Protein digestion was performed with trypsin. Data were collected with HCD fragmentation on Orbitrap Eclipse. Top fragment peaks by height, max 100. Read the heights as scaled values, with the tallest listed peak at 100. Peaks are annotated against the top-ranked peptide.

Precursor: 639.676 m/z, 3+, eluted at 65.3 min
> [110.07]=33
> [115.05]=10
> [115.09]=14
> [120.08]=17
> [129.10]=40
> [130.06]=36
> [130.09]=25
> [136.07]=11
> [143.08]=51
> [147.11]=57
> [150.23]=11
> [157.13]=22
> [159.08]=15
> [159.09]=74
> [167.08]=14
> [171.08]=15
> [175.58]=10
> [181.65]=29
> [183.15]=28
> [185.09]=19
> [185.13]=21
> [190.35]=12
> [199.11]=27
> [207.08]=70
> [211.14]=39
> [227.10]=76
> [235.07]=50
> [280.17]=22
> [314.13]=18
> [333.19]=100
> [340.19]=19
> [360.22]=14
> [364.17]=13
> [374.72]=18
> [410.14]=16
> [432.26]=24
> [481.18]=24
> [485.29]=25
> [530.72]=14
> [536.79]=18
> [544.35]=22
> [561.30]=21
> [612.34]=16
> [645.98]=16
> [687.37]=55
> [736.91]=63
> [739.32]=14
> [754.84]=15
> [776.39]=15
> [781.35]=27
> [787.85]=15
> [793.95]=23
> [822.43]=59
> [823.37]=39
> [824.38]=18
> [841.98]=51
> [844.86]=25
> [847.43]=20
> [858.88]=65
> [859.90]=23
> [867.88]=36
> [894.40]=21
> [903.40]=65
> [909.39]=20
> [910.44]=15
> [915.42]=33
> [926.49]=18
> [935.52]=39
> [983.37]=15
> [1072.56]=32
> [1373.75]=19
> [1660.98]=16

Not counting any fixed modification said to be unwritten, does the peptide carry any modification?
Yes, oxidation on M1.

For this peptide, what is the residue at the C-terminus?
Lysine [K].

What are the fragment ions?
| m/z | ion |
|---|---|
| 147.11 | y1 +K |
| 360.22 | y3 +NV |
| 544.35 | y5 +IA |
| 822.43 | y7 +YD |
| 935.52 | y8 +L |
| 1072.56 | y9 +H |
| 536.79 | y9^2 |
| 1373.75 | y12 +STL |
| 687.37 | y12^2 |
| 736.91 | y13^2 +V |
| 841.98 | y15^2 +PL |
| 235.07 | b2 +M[Oxidation]S |
| 129.10 | y1-18 |
| 130.09 | y1-17 |
| 171.08 | b2-64 |
| 207.08 | a2 |
| 110.07 | imm H |
| 136.07 | imm Y |

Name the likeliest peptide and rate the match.
1. M[Oxidation]SPLVSTLHLYDIANVK | firm

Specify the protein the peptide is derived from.
Malate dehydrogenase, chloroplastic (At3g47520, Q9SN86), residues 104 to 120 (shared; other genes: 1).

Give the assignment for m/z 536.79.
m/z: 536.79 | Ion: y9^2 | Description: the last 9 residues (HLYDIANVK), charge 2+